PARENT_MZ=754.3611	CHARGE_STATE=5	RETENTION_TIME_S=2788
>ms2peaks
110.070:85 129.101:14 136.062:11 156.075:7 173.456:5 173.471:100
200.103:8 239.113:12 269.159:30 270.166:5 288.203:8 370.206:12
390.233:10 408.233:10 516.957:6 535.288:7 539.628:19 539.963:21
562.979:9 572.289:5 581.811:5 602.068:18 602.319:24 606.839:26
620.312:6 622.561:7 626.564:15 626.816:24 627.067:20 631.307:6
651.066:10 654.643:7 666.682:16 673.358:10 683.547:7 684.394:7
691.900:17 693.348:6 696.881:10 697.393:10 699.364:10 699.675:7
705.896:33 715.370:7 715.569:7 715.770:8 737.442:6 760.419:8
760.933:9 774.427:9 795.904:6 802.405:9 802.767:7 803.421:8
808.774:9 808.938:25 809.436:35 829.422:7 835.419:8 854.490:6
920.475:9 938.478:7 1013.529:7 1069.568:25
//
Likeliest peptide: AQGIRPRPPPAAPTHS(+79.97)PSQS(+79.97)PART(+79.97)PPASPLHTHI
Reliability: less likely
Could also be: AQGIRPRPPPAAPTHS(+79.97)PS(+79.97)QS(+79.97)PARTPPASPLHTHI (less likely); AQGIRPRPPPAAPTHS(+79.97)PS(+79.97)QSPART(+79.97)PPASPLHTHI (less likely)
Labelled peaks (first sequence):
110.070: H immonium
200.103: b2
239.113: b3-H2O
269.159: y2
370.206: b4
390.233: b7²⁺
535.288: y10²⁺
572.289: b16³⁺
606.839: b12²⁺
696.881: b14-H2O²⁺
697.393: b14-NH3²⁺
705.896: b14²⁺
774.427: b15²⁺
808.938: b16-H3PO4²⁺
809.436: b16-H3PO4²⁺ isotope
1069.568: y10

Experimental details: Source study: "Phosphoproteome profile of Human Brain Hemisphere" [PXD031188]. The sample is from Homo sapiens. Sample conditions: material: brain, frontal cortex; hemisphere: left; extract: TiO2 phosphopeptide enrichment. Digestion of the proteins employed trypsin. Run on Orbitrap Fusion, fragmented with HCD.